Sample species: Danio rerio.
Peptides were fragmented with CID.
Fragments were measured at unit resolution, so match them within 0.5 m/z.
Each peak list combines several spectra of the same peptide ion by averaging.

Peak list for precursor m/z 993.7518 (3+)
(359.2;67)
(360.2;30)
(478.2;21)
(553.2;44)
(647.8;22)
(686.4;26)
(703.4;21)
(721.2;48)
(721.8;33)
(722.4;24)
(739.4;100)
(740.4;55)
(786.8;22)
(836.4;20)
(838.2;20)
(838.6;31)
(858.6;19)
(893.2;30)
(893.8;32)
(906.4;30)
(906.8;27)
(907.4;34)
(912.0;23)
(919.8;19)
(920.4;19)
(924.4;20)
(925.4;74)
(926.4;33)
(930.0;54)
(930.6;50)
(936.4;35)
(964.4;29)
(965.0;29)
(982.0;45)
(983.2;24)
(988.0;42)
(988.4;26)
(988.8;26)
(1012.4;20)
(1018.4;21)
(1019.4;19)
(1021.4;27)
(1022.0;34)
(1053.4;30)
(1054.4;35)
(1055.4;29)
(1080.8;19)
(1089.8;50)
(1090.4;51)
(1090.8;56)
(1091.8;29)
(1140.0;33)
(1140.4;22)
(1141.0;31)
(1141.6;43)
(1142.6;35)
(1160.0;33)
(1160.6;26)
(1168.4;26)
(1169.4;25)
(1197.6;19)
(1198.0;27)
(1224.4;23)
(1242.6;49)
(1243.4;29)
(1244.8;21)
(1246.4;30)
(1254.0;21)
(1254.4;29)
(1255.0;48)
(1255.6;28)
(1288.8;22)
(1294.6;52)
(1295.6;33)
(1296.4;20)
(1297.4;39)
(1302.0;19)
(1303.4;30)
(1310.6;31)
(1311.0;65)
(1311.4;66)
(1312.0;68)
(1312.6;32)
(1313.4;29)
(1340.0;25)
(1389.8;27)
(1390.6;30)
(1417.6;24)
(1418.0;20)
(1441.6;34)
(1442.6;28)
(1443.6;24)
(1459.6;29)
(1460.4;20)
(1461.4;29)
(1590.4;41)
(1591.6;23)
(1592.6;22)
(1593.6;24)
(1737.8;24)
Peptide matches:
#1 (+42.01)-MEGLNDVHDDGSFMFTSESVGEGHPDK [0.99]
Cleavages seen: 17 of 26
Fragment matches:
359.2 → y3
553.2 → y5
739.4 → y7
838.6 → y8
925.4 → y9
1054.4 → y10
1141.6 → y11
1389.8 → y13
906.4 → y17^2+
964.4 → y18^2+
1021.4 → y19^2+
1090.4 → y20^2+
1254.4 → y23^2+
1310.6 → y24^2+
893.2 → y25^3+
936.4 → y26^3+
1053.4 → b9
1168.4 → b10
1459.6 → b13
919.8 → b16^2+
1311.4 → b24^2+
478.2 → y4-H2O
686.4 → y13-H2O^2+
786.8 → b14-H2O^2+
1140.4 → a10 or b21-H2O^2+
1242.6 → y12 or b23^2+
988.0 → p-H2O^3+
740.4 → y7 M+1
926.4 → y9 M+1
1055.4 → y10 M+1
1142.6 → y11 M+1
1460.4 → b13 M+1